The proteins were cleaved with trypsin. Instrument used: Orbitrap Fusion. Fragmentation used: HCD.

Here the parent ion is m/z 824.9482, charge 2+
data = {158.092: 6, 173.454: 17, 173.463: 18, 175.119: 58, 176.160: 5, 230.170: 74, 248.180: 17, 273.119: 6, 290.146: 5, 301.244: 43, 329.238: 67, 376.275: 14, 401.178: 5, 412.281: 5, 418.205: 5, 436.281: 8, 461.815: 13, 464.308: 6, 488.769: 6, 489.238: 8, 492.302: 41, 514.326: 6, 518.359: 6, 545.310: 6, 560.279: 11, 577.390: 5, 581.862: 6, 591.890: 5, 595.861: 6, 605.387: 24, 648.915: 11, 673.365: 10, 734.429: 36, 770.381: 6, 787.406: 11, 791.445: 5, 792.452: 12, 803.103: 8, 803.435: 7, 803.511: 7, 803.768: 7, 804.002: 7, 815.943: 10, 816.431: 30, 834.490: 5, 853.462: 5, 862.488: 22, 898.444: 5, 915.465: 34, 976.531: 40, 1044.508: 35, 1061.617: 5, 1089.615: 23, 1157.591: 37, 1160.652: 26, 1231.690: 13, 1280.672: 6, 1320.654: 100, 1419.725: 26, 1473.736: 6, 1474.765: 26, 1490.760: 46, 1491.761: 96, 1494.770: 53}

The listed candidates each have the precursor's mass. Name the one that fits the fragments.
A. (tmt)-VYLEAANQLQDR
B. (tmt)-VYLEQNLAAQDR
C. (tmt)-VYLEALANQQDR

Select B ((tmt)-VYLEQNLAAQDR).

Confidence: 0.99
Annotation:
1320.654 → y11+
230.170 → intact tag
329.238 → b1+
175.119 → y1+
301.244 → a1+
492.302 → b2+
976.531 → b6+
1157.591 → y10+
734.429 → b4+
1044.508 → y9+
915.465 → y8+
816.431 → prec-NH3++
1474.765 → b11+
1160.652 → b8+
605.387 → b3+
1089.615 → b7+
862.488 → b5+
1231.690 → b9+
787.406 → y7+
560.279 → y5+
815.943 → prec-H2O++
673.365 → y6+
489.238 → y4+
158.092 → y1-NH3+
464.308 → a2+
770.381 → y7-NH3+
273.119 → y2-NH3+
577.390 → a3+
418.205 → y3+
401.178 → y3-NH3+
834.490 → a5+
290.146 → y2+
898.444 → y8-NH3+
1061.617 → a7+